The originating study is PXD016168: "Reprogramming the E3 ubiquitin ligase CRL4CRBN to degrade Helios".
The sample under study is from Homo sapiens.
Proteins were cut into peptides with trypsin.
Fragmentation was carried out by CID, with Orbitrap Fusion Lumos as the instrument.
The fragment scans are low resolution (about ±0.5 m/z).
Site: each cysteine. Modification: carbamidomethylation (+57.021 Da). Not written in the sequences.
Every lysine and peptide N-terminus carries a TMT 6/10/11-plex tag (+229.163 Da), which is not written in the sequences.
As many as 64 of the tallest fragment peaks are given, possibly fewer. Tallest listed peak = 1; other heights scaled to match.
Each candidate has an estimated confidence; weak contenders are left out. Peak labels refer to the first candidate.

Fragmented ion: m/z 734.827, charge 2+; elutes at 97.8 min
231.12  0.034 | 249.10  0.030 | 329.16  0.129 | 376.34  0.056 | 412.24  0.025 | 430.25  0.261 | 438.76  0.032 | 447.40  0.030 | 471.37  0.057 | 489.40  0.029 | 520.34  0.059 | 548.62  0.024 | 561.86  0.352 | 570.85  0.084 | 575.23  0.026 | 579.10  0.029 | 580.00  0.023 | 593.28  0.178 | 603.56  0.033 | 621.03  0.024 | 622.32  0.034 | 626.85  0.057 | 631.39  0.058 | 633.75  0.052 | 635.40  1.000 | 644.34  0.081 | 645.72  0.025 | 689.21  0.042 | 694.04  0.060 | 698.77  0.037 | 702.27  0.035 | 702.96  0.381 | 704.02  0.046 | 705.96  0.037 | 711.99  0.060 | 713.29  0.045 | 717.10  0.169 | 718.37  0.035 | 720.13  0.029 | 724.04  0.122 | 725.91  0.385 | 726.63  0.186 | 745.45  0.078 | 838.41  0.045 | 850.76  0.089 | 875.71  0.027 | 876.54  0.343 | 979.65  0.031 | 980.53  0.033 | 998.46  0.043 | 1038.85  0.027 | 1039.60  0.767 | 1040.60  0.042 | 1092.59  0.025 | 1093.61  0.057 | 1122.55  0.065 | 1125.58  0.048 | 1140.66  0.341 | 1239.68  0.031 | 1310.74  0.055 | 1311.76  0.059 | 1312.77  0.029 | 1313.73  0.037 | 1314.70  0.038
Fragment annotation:
y2 +M[Oxidation]Y: 329.16
y3 +T: 430.25
y4 +Y: 593.28
y6 +NM: 838.41
y7 +C: 998.46
b2 +QI: 471.37
b3 +C: 631.39
b4 +N: 745.45
b5 +M: 876.54
b6 +Y: 1039.60
b7 +T: 1140.66
y3-H2O: 412.24
y4-H2O: 575.23
b7-H2O: 1122.55
precursor-H2O++: 725.91
precursor-NH3++: 726.63
b6 M+1: 1040.60
Proposed peptide: QICNMYTM[Oxidation]Y - near certain, 99%
Modified residues: oxidation on M8; Elemental formula: C60[13C]4H98N13[15N]O19S3; Share of listed intensity explained: 45%; Bonds covered: 6 of 8; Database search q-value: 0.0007; Protein match: Nucleus accumbens-associated protein 1 (NACC1, Q96RE7); Protein's organism: Homo sapiens; Termini: one end was not made by the enzyme; Residues whose order the peaks leave open: Q1-I2, M8-Y9